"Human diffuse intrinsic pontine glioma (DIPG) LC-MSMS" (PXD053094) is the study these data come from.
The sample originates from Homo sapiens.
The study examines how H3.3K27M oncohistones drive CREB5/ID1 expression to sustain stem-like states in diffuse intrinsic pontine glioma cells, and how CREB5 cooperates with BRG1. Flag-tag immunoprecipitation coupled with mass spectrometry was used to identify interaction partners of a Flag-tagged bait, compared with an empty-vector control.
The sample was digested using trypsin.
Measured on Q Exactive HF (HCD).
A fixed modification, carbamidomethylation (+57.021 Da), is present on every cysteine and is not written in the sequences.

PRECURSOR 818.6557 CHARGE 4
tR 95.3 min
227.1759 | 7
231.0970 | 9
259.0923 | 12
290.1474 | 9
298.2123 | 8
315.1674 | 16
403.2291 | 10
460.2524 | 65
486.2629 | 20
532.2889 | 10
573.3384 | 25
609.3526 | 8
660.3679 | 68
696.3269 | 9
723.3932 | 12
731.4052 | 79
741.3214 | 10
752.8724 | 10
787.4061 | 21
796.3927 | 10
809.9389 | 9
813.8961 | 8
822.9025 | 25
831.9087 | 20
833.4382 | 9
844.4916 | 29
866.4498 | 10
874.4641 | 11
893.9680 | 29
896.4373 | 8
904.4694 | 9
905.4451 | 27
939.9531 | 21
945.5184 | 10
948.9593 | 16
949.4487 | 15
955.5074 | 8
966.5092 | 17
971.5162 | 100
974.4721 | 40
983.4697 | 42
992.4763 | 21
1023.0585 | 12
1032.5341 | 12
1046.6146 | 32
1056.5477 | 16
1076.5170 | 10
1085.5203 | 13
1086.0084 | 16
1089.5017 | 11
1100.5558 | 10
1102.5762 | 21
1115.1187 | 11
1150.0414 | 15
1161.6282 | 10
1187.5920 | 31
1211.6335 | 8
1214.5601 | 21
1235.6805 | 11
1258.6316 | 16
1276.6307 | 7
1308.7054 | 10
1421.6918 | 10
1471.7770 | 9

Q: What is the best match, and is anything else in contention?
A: ETSSALTHAGAHLDLSAFSSWEELASLGLDR (confidence 99%)

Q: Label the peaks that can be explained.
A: y7 at 731.4052, y6 at 660.3679, y4 at 460.2524, b20-H2O^2 at 983.4697, y22^2 at 1187.5920, y8 at 844.4916, b18^2 at 905.4451, b17-H2O^2 at 822.9025, y5 at 573.3384, b23^2 at 1214.5601, b19-H2O^2 at 939.9531, y10 at 1102.5762, b20^2 at 992.4763, b17^2 at 831.9087, b19^2 at 948.9593, b13-H2O at 1258.6316, b22^2 at 1150.0414, b21^2 at 1085.5203, EE internal at 259.0923, b15^2 at 752.8724, b16^2 at 796.3927, b21-H2O^2 at 1076.5170, y3 at 403.2291, b2 at 231.0970, b14^2 at 696.3269, y2 at 290.1474, b18-H2O^2 at 896.4373, b13 at 1276.6307

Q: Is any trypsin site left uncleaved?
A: No.

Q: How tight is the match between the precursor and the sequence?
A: Theory gives m/z 818.6521; the error is then +4.4 ppm.